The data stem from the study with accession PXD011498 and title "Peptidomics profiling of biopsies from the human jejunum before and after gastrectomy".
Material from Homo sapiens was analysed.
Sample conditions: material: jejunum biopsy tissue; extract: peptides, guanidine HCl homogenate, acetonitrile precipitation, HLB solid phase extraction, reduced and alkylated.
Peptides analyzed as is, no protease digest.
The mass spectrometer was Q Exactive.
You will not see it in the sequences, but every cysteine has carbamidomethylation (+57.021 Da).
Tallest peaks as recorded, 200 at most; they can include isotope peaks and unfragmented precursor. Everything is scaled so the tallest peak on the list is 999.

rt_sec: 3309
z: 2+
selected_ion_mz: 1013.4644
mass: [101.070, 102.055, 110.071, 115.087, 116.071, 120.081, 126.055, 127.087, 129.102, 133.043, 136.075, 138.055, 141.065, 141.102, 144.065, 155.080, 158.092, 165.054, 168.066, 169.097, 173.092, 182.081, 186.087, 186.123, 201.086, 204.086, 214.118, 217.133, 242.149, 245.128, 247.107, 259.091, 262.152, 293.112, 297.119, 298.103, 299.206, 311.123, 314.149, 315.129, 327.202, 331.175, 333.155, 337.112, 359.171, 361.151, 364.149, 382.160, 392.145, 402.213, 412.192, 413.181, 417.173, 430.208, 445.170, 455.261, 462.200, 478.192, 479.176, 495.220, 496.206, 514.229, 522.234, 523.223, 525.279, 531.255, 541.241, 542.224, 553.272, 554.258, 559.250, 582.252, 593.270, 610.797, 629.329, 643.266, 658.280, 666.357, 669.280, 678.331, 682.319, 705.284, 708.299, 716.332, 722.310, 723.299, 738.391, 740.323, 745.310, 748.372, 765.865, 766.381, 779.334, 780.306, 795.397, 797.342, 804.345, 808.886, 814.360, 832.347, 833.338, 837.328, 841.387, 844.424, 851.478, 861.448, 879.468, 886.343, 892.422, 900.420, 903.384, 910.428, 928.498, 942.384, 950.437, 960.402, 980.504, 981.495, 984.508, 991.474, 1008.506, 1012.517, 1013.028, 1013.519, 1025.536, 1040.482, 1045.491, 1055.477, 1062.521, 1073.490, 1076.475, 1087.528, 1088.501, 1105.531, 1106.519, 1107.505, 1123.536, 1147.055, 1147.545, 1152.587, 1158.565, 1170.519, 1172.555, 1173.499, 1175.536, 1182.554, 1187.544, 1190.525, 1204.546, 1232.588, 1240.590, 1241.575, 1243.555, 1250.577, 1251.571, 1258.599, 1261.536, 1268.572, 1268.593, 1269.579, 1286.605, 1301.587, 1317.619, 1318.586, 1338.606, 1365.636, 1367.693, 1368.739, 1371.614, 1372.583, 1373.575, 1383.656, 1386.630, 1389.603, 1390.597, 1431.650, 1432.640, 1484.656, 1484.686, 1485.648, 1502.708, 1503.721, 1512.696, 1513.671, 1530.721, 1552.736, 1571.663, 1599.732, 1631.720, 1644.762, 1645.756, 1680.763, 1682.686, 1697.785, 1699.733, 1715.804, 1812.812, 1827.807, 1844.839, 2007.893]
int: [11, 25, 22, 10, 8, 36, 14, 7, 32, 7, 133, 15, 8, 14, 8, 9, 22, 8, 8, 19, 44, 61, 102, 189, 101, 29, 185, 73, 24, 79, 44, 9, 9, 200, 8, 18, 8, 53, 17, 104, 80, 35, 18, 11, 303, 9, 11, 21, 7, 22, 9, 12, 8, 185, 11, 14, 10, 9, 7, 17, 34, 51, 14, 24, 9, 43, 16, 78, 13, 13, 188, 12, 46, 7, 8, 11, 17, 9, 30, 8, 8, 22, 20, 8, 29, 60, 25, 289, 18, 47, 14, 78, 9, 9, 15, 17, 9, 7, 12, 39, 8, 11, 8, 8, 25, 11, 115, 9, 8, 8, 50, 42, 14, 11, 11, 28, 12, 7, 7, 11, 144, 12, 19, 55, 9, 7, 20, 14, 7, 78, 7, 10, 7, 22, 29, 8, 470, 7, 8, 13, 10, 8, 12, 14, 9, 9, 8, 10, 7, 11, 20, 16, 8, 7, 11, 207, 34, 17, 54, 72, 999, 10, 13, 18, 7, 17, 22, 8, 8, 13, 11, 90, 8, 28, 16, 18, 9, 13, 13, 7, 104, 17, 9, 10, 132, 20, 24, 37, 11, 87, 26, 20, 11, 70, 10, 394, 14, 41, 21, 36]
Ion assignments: 101.070 (immonium Q) | 102.055 (immonium E) | 110.071 (immonium H) | 120.081 (immonium F) | 136.075 (immonium Y) | 158.092 (int(NA-CO)) | 173.092 (int(AE-CO)) | 182.081 (y1) | 186.087 (int(NA)) | 186.123 (a2) | 201.086 (int(AE)) | 214.118 (b2) | 217.133 (int(PF-CO)) | 242.149 (int(LQ)) | 245.128 (int(PF)) | 293.112 (y2-H2O) | 297.119 (int(NAE-H2O)) | 299.206 (a3) | 311.123 (y2) | 315.129 (int(NAE)) | 327.202 (b3) | 333.155 (int(FNA)) | 359.171 (int(PFN)) | 364.149 (y3-H2O) | 382.160 (y3) | 430.208 (int(PFNA)) | 455.261 (b4) | 462.200 (int(FNAE)) | 478.192 (y4-H2O) | 479.176 (y4-NH3) | 495.220 (int(HLED)) | 496.206 (y4) | 522.234 (int(YPFN)) | 553.272 (b10-H2O^2) | 559.250 (int(PFNAE)) | 629.329 (b6) | 643.266 (y5) | 722.310 (y6-H2O) | 723.299 (y6-NH3) | 738.391 (a7) | 740.323 (y6) | 748.372 (b7-H2O) | 765.865 (b13^2) | 766.381 (b7) | 851.478 (a8) | 861.448 (b8-H2O) | 879.468 (b8) | 903.384 (y7) | 991.474 (b9-NH3) | 1008.506 (b9) | 1105.531 (b10-H2O) | 1106.519 (b10-NH3) | 1123.536 (b10) | 1258.599 (a11) | 1268.593 (b11-H2O) | 1269.579 (b11-NH3) | 1286.605 (b11) | 1365.636 (b12-H2O) | 1383.656 (b12) | 1512.696 (b13-H2O) | 1530.721 (b13) | 1571.663 (y13) | 1644.762 (b14) | 1645.756 (b14 isotope) | 1682.686 (y14-NH3) | 1697.785 (b15-H2O) | 1699.733 (y14) | 1715.804 (b15) | 1812.812 (y15) | 1827.807 (b16-NH3) | 1844.839 (b16)
Best candidate: NVLQSSHLEDYPFNAEY (0.99)
Formula: C91H128N22O31; Calculated monoisotopic mass: 2024.9116 Da; Precursor error: +1.3 ppm; Bond coverage: 14 of 16; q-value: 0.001; From protein: Aldo-keto reductase family 1 member B10 (AKR1B10, O60218); Position in protein: 300-316; Precursor neutral mass: 2024.914 Da; Order not shown by the fragments: N1-V2